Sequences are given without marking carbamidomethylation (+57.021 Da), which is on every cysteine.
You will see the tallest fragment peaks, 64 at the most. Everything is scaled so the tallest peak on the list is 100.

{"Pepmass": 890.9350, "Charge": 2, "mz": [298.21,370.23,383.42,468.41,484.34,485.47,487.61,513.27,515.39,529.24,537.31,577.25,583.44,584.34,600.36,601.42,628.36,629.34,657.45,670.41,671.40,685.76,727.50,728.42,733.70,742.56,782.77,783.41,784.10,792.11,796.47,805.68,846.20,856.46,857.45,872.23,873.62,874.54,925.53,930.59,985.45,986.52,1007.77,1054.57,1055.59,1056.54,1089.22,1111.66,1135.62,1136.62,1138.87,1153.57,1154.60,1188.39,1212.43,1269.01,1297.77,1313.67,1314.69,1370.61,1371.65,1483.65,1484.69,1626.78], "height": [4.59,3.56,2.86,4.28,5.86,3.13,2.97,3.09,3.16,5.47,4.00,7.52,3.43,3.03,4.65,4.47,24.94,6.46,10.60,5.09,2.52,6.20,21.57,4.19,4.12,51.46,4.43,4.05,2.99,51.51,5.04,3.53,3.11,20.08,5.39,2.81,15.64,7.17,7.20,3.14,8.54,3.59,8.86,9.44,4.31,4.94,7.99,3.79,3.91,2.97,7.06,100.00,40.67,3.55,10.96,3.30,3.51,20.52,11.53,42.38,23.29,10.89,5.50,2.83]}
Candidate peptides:
- VVVLGCPAEEGGENGSAK[Label:13C(6)15N(2)]	near certain, 99%
Modified residues: a heavy SILAC label on K18 | Intensity explained: 81% | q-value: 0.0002 | Order not fixed by the main ion series: G12-E13, G15-A17
Ions assigned:
370.23	y4
484.34	y5
670.41	y7
727.50	y8
856.46	y9
985.45	y10
1056.54	y11
1153.57	y12
577.25	y12++
1313.67	y13
657.45	y13++
1370.61	y14
685.76	y14++
1483.65	y15
742.56	y15++
792.11	y16++
298.21	b3
468.41	b5
628.36	b6
796.47	b8
925.53	b9
1054.57	b10
1111.66	b11
1297.77	b13
1626.78	b17
1135.62	y12-H2O
383.42	a4
600.36	a6
629.34	b6 13C
671.40	y7 13C
728.42	y8 13C
857.45	y9 13C
986.52	y10 13C
1055.59	b10 13C
1154.60	y12 13C
1314.69	y13 13C
1371.65	y14 13C
1484.69	y15 13C

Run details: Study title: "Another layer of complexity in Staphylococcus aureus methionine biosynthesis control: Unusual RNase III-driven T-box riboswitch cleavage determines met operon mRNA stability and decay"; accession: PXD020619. Organism: Staphylococcus aureus subsp. aureus str. Newman. Conditions of this sample: strain: Newman; material: cells; medium: chemically defined medium without methionine; treatment: methionine addition after methionine deprivation; dose: 10 mM methionine. The proteins had been digested by trypsin. MS2 resolution: low (0.5 m/z tolerance).